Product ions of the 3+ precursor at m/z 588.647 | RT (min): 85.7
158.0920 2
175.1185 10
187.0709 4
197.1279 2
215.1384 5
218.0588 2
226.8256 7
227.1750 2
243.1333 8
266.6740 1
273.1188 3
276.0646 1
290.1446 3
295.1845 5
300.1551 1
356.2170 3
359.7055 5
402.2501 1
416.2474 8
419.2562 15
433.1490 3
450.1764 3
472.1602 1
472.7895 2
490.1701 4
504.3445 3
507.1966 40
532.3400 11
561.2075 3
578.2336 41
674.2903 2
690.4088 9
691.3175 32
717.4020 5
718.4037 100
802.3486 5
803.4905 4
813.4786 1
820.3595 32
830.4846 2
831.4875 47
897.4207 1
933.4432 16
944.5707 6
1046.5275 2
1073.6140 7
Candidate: (tmtpro)-NIGEILELAGC(cam)DR - 0.99
Modified residues: a TMTpro tag on the N-terminus and carbamidomethylation on C11
Intensity explained: 91%
Backbone bonds with an ion: 11 of 12
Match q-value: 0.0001
Fragment annotation:
158.0920 2 y1-NH3
175.1185 10 y1
187.0709 4 GE internal
197.1279 2 unassigned
215.1384 5 EI-CO internal
218.0588 2 GC(cam) internal
226.8256 7 unassigned
227.1750 2 IL internal
243.1333 8 EI internal
266.6740 1 unassigned
273.1188 3 y2-NH3
276.0646 1 C(cam)D internal
290.1446 3 y2
295.1845 5 unassigned
300.1551 1 IGE internal
356.2170 3 EIL internal
359.7055 5 unassigned
402.2501 1 unassigned
416.2474 8 unassigned
419.2562 15 b1
433.1490 3 y3-NH3
450.1764 3 y3
472.1602 1 unassigned
472.7895 2 unassigned
490.1701 4 y4-NH3
504.3445 3 a2
507.1966 40 y4
532.3400 11 b2
561.2075 3 y5-NH3
578.2336 41 y5
674.2903 2 y6-NH3
690.4088 9 a4
691.3175 32 y6
717.4020 5 unassigned
718.4037 100 b4
802.3486 5 y7-H2O
803.4905 4 a5
813.4786 1 b5-H2O
820.3595 32 y7
830.4846 2 unassigned
831.4875 47 b5
897.4207 1 unassigned
933.4432 16 y8
944.5707 6 b6
1046.5275 2 y9
1073.6140 7 b7

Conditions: Proteolysis: trypsin. Run on Orbitrap Fusion Lumos.